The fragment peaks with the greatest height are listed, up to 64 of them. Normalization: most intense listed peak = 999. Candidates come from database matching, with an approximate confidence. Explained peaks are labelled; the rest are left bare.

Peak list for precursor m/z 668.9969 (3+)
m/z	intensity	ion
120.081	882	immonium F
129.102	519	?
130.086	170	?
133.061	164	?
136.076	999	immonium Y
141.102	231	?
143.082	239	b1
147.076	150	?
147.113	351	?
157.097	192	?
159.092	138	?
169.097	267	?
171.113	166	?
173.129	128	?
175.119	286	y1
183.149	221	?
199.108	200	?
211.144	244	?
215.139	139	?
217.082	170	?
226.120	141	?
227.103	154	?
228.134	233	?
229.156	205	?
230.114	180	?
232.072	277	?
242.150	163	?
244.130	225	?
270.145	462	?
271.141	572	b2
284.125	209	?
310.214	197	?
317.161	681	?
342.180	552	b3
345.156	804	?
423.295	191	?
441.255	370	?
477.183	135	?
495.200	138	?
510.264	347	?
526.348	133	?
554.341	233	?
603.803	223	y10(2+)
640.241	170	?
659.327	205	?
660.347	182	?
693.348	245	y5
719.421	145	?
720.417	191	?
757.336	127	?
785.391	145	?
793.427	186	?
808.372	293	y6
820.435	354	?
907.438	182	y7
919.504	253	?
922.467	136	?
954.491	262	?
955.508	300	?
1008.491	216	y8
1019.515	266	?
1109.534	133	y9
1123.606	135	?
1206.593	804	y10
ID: [Carbamyl]-VQALSEQPTTVDFAHYR
Certainty: 90%
Other possibilities: none
Modifications: carbamylation on the N-terminus
Monoisotopic mass: 2003.9701 Da
Error: -0.6 ppm
Intensity explained: 32%
Source protein: ATP synthase subunit d, mitochondrial (ATP7, A0ABP0D3H0)
Location: 43-59
Precursor neutral mass: 2003.969 Da
Residues whose order the peaks leave open: L4-Q7, F13-Y16

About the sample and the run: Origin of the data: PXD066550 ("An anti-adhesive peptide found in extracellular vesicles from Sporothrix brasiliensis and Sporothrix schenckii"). The sample material stems from Sporothrix sp. Digestion protease: trypsin. The instrument in this experiment was Orbitrap Exploris 480; ions were fragmented by HCD.